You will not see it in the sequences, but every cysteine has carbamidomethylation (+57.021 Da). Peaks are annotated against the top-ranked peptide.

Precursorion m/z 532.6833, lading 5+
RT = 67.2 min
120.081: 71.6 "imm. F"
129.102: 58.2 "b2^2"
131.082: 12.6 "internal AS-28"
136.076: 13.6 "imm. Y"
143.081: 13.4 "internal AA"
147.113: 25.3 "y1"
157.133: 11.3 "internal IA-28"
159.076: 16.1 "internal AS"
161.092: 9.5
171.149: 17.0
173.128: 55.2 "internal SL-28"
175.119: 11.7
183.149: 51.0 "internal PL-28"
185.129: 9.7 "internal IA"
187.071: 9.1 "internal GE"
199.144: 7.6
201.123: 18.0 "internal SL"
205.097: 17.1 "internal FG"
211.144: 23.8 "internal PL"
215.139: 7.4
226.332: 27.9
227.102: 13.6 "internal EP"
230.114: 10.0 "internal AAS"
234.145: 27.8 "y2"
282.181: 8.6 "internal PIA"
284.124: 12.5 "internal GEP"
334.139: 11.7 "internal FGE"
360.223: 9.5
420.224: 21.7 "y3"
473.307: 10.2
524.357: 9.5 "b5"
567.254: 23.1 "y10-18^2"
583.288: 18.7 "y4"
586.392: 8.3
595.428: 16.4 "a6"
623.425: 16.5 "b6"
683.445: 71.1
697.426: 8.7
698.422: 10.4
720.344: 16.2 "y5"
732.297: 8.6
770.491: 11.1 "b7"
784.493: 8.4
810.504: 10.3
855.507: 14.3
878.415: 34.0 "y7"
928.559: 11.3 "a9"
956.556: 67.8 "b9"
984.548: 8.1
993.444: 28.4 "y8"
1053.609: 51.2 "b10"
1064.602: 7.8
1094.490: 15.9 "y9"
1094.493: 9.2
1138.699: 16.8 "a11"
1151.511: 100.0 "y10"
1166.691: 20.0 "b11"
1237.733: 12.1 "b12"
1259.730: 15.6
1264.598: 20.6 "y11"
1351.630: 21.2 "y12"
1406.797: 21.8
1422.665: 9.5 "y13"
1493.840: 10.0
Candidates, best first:
1) KKGPLVFGEPIAASLGTDGTHYWSK - high
Calculated monoisotopic mass: 2658.3806 Da
Error: -0.2 ppm
Bonds covered: 19 of 24

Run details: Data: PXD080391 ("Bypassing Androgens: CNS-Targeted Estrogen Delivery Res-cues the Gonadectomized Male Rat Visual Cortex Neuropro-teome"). Origin (species): Rattus norvegicus. Experimental condition: strain: Brown Norway; material: visual cortex. Protease: trypsin. Spectra from Orbitrap Exploris 480.